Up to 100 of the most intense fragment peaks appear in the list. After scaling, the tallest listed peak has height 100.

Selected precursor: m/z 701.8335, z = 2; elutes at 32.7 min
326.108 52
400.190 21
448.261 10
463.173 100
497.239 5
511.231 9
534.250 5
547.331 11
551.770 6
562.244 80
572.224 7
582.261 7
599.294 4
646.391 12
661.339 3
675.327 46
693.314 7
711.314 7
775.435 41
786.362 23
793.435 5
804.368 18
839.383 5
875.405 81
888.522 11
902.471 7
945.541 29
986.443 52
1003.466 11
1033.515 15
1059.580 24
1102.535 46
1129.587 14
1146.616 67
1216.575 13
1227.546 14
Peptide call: WNVQAEIVHC(+47.98)R
Match confidence: fairly high, 85%
Mods: trioxidation on C10
Calculated monoisotopic mass: 1401.6459 Da
Matched intensity: 59%
Backbone bonds with an ion: 8 of 10
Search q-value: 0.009
Stretches of unproven order: H9-R11
Interpreted peaks: 463.173 y(3), 875.405 y(7), 562.244 y(4), 986.443 y(8)-NH3, 675.327 y(5), 1102.535 y(9), 786.362 y(6)-H2O, 804.368 y(6), 1216.575 y(10), 1003.466 y(8), 511.231 b(4)-NH3, 711.314 b(6)-NH3, 582.261 b(5)-NH3, 693.314 precursor-NH3^2, 551.770 y(9)^2, 599.294 b(5)

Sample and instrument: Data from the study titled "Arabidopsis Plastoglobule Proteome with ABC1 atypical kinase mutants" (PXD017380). The sample was sourced from Arabidopsis thaliana. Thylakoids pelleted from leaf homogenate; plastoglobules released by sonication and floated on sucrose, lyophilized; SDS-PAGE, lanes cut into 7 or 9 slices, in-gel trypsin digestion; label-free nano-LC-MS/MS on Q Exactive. Proteolysis was carried out with trypsin. Instrument for these spectra: Q Exactive.